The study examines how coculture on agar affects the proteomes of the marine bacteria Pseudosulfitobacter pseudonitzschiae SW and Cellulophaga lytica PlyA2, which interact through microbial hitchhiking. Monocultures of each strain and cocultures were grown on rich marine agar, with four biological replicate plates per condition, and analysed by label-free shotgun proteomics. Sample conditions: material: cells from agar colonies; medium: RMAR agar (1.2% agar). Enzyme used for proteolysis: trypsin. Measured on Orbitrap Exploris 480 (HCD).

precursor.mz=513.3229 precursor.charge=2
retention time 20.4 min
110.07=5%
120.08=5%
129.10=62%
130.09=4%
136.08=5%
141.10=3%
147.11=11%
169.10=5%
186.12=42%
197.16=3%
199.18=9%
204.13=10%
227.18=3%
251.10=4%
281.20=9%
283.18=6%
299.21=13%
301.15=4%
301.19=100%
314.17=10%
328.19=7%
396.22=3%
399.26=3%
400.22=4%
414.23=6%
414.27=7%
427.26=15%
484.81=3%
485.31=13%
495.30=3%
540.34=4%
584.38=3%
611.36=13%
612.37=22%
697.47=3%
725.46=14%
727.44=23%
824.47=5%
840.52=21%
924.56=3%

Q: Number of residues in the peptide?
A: Residue count: 10.

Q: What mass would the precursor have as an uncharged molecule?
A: Subtract 1.00728 from the m/z and multiply the result by 2: 1024.631 Da.

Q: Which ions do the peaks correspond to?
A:
129.10 y1-H2O
130.09 y1-NH3
147.11 y1
169.10 b2-NH3
186.12 b2
204.13 y2
281.20 b3-H2O
283.18 y3-H2O
299.21 b3
301.19 y3
314.17 int(DVV)
328.19 int(IDV)
414.23 b4
414.27 y4
427.26 int(IDVV)
484.81 y9++
495.30 b5-H2O
612.37 b6
725.46 b7
727.44 y7
840.52 y8

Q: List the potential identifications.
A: GKIDVVIPGK
Certainty: very high
Could also be: nothing close

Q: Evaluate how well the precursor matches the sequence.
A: Calculation gives m/z 513.3213, hence an error of +3.1 ppm.

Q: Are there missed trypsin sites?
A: The count is 1, after K2.